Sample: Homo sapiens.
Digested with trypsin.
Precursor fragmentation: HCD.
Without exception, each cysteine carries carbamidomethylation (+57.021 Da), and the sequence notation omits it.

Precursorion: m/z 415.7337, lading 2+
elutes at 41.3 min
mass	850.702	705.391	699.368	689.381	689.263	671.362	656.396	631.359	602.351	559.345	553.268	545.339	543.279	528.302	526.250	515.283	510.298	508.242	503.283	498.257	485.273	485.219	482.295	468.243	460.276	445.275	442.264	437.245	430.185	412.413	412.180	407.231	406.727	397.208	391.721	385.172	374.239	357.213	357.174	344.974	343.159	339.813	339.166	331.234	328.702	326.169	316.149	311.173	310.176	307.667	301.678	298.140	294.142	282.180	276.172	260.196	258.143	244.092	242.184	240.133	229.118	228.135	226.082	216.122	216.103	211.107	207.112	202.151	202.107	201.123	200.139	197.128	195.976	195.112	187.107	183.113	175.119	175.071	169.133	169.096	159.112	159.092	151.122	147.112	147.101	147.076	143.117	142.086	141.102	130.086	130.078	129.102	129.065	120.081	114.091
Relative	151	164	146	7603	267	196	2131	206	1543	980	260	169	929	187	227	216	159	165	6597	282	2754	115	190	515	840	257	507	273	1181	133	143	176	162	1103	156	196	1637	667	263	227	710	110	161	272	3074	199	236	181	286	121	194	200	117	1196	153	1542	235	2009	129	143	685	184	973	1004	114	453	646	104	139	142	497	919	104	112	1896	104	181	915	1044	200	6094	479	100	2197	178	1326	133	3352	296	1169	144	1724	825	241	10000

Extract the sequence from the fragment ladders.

The 2+ precursor at m/z 415.7337 corresponds to a neutral mass of 829.453 Da.

y series, read from the C-terminus, beginning at water plus a proton (19.018):
y1 147.112: +128.094 = K
y2 260.196: +113.084 = L/I
y3 374.239: +114.043 = N
y4 503.283: +129.044 = E
y5 602.351: +99.068 = V
y6 689.381: +87.030 = S
What is left from the last y ion to MH+: 141.08 = V with the terminal +42.01

In the b series, reading runs from the N-terminus and begins at a proton (1.007):
b1 142.086: +141.079 = V with the terminal +42.01
b2 229.118: +87.032 = S

Peptide match (ac)-VSVENIK; calc. mass 829.455 Da. Telling L from I takes more than these masses.

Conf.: high
Peak assignments: 147.112 = y1 | 260.196 = y2 | 374.239 = y3 | 503.283 = y4 | 602.351 = y5 | 301.678 = y5(2+) | 689.381 = y6 | 142.086 = b1 | 229.118 = b2 | 129.102 = y1-H2O | 130.086 = y1-NH3 | 242.184 = y2-H2O | 357.213 = y3-NH3 | 485.273 = y4-H2O | 211.107 = b2-H2O | 310.176 = b3-H2O | 114.091 = a1 | 201.123 = a2 | 406.727 = p-H2O(2+) | 159.112 = SV-CO internal | 169.096 = SV-H2O internal | 187.107 = SV internal | 200.139 = NI-CO internal | 226.082 = EN-H2O internal | 228.135 = NI internal | 244.092 = EN internal | 298.140 = SVE-H2O internal | 316.149 = SVE internal | 339.166 = ENI-H2O internal | 343.159 = VEN internal | 357.174 = ENI internal